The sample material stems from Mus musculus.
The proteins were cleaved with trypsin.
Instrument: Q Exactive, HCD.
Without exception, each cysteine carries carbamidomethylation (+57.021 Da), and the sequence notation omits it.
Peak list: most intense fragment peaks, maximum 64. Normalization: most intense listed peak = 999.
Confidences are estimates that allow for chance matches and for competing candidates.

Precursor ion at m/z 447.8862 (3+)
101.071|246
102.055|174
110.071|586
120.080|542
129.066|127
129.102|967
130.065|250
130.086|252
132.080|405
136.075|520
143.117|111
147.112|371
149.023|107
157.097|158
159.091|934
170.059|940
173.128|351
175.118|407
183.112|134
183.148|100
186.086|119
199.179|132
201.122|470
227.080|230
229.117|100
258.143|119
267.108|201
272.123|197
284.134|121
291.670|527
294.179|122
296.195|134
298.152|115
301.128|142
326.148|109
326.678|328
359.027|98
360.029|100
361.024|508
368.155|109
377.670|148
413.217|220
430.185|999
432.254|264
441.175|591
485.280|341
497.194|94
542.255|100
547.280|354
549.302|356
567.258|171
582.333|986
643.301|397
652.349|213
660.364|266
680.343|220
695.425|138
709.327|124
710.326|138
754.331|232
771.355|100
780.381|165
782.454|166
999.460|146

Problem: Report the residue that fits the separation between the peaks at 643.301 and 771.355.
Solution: It works out to 128.054, which fits glutamine (Q) (residue mass 128.059).

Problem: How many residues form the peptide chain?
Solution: Its length is 11 residues.

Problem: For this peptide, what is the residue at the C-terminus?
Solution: K, that is, lysine.

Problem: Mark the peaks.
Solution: 147.112 y1; 413.217 y3; 542.255 y4; 643.301 y5; 771.355 y6; 999.460 y8; 129.102 y1-18; 130.086 y1-17; 258.143 y2-18; 754.331 y6-17; 377.670 y6-17^2; 101.071 immonium Q; 102.055 immonium E; 110.071 immonium H; 159.091 immonium W

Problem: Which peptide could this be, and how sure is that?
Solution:
1. WGVDLQTEHEK, probability 0.99